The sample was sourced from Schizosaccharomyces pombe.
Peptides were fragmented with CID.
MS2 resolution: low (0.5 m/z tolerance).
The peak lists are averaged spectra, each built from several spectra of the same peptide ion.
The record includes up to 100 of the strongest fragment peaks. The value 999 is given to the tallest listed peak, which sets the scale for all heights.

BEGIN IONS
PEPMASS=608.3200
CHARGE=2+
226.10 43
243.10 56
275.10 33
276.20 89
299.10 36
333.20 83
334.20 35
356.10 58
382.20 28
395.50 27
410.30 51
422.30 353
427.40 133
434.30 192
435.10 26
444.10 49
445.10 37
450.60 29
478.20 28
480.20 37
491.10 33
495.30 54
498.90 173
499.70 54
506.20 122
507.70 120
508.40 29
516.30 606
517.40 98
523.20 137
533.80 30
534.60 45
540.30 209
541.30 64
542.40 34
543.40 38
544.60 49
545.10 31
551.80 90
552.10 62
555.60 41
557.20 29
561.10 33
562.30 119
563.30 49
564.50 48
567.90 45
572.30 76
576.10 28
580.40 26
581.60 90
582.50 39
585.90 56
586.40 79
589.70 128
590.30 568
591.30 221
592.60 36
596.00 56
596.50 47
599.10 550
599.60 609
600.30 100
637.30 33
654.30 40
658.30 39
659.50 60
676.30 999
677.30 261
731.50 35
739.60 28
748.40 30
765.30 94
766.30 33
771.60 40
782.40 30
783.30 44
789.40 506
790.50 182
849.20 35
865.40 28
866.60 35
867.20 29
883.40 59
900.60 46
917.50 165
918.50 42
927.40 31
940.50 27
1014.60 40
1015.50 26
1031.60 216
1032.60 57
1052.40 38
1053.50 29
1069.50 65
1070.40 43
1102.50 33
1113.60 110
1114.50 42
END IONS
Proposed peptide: IANQINQTGEK, 99%
Modified residues: none
Elemental formula: C50H86N16O19
Calculated mass: 1214.6255 Da
Intensity explained: 50%
Bond coverage: 10 of 10
Protein: Integral membrane protein sed5 (sed5, O13644)
Protein positions: 50-60
Species: Schizosaccharomyces pombe
Identified fragments: 276.20 is y2, 333.20 is y3, 434.30 is y4, 562.30 is y5, 676.30 is y6, 789.40 is y7, 917.50 is y8, 1031.60 is y9, 516.30 is y9²⁺, 1102.50 is y10, 551.80 is y10²⁺, 299.10 is b3, 427.40 is b4, 540.30 is b5, 654.30 is b6, 782.40 is b7, 883.40 is b8, 940.50 is b9, 1069.50 is b10, 658.30 is y6-H2O, 410.30 is b4-NH3, 865.40 is b8-H2O, 599.60 is parent-H2O²⁺, 435.10 is y4 M+1, 541.30 is b5 M+1, 563.30 is y5 M+1, 677.30 is y6 M+1, 790.50 is y7 M+1, 918.50 is y8 M+1, 1032.60 is y9 M+1, 1070.40 is b10 M+1